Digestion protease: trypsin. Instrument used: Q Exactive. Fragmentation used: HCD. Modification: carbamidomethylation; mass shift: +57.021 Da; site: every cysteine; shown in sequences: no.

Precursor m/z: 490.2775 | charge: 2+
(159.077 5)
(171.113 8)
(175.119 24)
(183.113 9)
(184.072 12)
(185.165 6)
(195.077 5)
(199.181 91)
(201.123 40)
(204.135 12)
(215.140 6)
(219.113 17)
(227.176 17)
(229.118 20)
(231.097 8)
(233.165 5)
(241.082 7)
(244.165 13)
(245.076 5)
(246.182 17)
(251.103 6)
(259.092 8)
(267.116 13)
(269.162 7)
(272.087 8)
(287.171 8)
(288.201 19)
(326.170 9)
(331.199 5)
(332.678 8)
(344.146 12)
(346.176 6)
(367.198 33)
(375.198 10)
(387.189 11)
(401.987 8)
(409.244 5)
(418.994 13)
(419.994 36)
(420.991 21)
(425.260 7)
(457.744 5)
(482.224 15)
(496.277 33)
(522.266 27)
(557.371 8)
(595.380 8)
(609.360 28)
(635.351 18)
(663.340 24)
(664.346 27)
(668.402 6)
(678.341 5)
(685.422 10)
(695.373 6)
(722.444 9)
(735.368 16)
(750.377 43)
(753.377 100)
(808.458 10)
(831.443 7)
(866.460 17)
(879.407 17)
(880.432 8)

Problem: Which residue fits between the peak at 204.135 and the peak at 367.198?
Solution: Peak-to-peak difference 163.063; matches tyrosine (Y), residue mass 163.063.

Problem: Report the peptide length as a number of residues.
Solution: It has 9 residues.

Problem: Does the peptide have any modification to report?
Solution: None to report.

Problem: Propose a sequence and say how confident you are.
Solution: LIGTLDYGK (prob. 99%)

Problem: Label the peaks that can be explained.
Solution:
204.135	y2
367.198	y3
482.224	y4
753.377	y7
866.460	y8
227.176	b2
678.341	y6-H2O
735.368	y7-H2O
199.181	a2
387.189	int. GTLD
Likely interfering peptide: EEIISYVK (2+, m/z 490.77): y2 246.182, b2 259.092, y3 409.244, y4 496.277, y5 609.360, y6 722.444